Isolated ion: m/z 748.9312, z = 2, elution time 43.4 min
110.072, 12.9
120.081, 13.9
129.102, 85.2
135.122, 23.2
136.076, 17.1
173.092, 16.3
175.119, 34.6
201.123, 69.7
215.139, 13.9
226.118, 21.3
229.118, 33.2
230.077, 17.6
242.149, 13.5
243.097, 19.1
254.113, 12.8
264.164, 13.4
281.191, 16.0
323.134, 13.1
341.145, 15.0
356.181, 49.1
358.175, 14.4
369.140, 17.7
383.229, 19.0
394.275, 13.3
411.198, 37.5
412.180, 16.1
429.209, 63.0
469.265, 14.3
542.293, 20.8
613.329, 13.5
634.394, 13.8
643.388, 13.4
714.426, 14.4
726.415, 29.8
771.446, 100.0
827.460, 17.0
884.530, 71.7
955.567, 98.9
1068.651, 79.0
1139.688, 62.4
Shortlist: {"NDKALALGALQNIR": "99%"}
Mods: none
Chemical formula: C64H113N21O20
Monoisotopic mass: 1495.8471 Da
Mass error: +0.5 ppm
Backbone bonds with an ion: 9 of 13
Protein match: Collagen alpha-1(XII) chain (Col12a1, Q60847)
Neutral mass: 1495.848 Da
Residues the ladder does not order: N1-D2, L10-I13
Ion assignments:
110.072, 12.9 [n/a]
120.081, 13.9 [n/a]
129.102, 85.2 [n/a]
135.122, 23.2 [n/a]
136.076, 17.1 [n/a]
173.092, 16.3 [n/a]
175.119, 34.6 [y1]
201.123, 69.7 [n/a]
215.139, 13.9 [n/a]
226.118, 21.3 [n/a]
229.118, 33.2 [n/a]
230.077, 17.6 [b2]
242.149, 13.5 [internal LQ]
243.097, 19.1 [n/a]
254.113, 12.8 [n/a]
264.164, 13.4 [n/a]
281.191, 16.0 [n/a]
323.134, 13.1 [n/a]
341.145, 15.0 [b3-NH3]
356.181, 49.1 [n/a]
358.175, 14.4 [b3]
369.140, 17.7 [n/a]
383.229, 19.0 [n/a]
394.275, 13.3 [n/a]
411.198, 37.5 [b4-H2O]
412.180, 16.1 [b4-NH3]
429.209, 63.0 [b4]
469.265, 14.3 [n/a]
542.293, 20.8 [b5]
613.329, 13.5 [b6]
634.394, 13.8 [y12++]
643.388, 13.4 [y5]
714.426, 14.4 [y6]
726.415, 29.8 [b7]
771.446, 100.0 [y7]
827.460, 17.0 [n/a]
884.530, 71.7 [y8]
955.567, 98.9 [y9]
1068.651, 79.0 [y10]
1139.688, 62.4 [y11]

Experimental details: Sample source (organism): Mus musculus. Sample details: treatment: pulsed SILAC heavy lysine diet. The protein sample was treated with trypsin for digestion. Fragmentation was carried out by HCD.